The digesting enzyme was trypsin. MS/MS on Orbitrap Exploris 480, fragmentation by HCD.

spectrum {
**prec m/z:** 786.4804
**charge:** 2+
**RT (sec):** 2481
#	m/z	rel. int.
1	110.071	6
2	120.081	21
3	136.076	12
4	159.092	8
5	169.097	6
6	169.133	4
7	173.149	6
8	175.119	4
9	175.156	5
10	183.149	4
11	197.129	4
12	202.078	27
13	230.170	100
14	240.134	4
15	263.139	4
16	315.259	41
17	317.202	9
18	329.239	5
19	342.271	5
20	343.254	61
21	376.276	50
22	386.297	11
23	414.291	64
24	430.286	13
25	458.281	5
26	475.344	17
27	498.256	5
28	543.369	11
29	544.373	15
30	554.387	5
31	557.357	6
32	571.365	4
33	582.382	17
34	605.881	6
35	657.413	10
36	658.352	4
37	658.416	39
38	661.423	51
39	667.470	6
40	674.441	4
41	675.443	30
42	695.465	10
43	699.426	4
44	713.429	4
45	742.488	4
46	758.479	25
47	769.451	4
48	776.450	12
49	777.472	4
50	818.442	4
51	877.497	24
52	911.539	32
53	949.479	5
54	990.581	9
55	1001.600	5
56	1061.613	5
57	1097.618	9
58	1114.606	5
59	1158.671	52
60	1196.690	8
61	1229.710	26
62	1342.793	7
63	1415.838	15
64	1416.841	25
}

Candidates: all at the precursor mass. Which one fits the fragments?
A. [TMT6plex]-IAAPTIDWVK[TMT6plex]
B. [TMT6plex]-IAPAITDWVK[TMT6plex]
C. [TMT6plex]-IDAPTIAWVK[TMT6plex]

Choose B, [TMT6plex]-IAPAITDWVK[TMT6plex].

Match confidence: 0.99
Interpreted peaks: 376.276 y1+; 475.344 y2+; 661.423 y3+; 776.450 y4+; 877.497 y5+; 990.581 y6+; 1061.613 y7+; 1158.671 y8+; 1229.710 y9+; 343.254 b1+; 414.291 b2+; 582.382 b4+; 695.465 b5+; 911.539 b7+; 1097.618 b8+; 1196.690 b9+; 315.259 a1+; 386.297 a2+; 554.387 a4+; 667.470 a5+; 777.472 prec-H2O++; 169.097 int(AP); 240.134 int(APA); 498.256 int(PAITD); 159.092 imm W; 230.170 tag ion